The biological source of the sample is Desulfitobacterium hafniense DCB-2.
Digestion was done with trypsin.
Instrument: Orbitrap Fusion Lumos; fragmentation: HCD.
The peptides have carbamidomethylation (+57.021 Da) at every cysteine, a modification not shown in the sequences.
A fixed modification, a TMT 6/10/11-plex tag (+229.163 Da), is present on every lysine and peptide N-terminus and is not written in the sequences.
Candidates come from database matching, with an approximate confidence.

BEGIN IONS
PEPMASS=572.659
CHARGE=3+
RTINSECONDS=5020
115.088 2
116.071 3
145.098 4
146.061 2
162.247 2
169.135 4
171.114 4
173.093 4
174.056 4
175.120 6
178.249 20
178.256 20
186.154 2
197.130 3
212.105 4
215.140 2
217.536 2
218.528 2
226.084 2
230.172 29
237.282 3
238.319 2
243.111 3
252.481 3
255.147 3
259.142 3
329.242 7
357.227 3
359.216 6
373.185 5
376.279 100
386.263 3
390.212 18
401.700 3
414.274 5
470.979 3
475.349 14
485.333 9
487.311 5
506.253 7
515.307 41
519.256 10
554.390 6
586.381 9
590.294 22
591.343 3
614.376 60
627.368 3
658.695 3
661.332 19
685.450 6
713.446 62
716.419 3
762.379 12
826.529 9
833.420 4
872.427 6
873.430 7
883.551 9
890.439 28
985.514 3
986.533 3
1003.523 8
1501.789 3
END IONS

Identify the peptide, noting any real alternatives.
VGEVVIGATAAEGGTR 0.99

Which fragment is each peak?
145.098 [int. AT-CO], 171.114 [int. IG], 173.093 [int. AT], 175.120 [y1], 230.172 [cleaved tag], 259.142 [y2-NH3], 329.242 [b1], 373.185 [y4-NH3], 386.263 [b2], 390.212 [y4], 487.311 [a3], 515.307 [b3], 519.256 [y5], 586.381 [a4], 590.294 [y6], 614.376 [b4], 661.332 [y7], 685.450 [a5], 713.446 [b5], 762.379 [y8], 826.529 [b6], 833.420 [y9], 872.427 [y10-H2O], 873.430 [y10-H2O iso1], 883.551 [b7], 890.439 [y10], 985.514 [y11-H2O], 1003.523 [y11]